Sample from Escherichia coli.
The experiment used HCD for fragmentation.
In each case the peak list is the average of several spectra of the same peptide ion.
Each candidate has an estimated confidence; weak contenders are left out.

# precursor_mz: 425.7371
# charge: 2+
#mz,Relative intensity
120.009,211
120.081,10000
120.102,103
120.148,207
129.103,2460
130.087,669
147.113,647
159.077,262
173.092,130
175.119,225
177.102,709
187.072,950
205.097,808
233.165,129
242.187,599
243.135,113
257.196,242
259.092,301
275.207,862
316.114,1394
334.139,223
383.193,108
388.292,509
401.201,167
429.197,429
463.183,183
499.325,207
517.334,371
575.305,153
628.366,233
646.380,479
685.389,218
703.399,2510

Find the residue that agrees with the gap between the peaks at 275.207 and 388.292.
Measured gap 113.085 versus residue mass 113.084: a match to leucine or isoleucine (L/I).

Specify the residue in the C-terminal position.
K, lysine.

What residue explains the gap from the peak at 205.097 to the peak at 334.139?
A gap of 129.042 fits glutamate (E), residue mass 129.043.

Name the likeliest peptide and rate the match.
FGEELKK [confident]

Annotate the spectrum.
imm F = 120.08, y1-H2O = 129.10, y1-NH3 = 130.09, y1 = 147.11, int. GE-CO = 159.08, a2 = 177.10, int. GE = 187.07, b2 = 205.10, int. LK = 242.19, int. EL = 243.14, y2-H2O = 257.20, int. EE = 259.09, y2 = 275.21, int. GEE = 316.11, b3 = 334.14, y3 = 388.29, int. GEEL = 429.20, b4 = 463.18, y4-H2O = 499.33, y4 = 517.33, y5-H2O = 628.37, y5 = 646.38, y6-H2O = 685.39, y6 = 703.40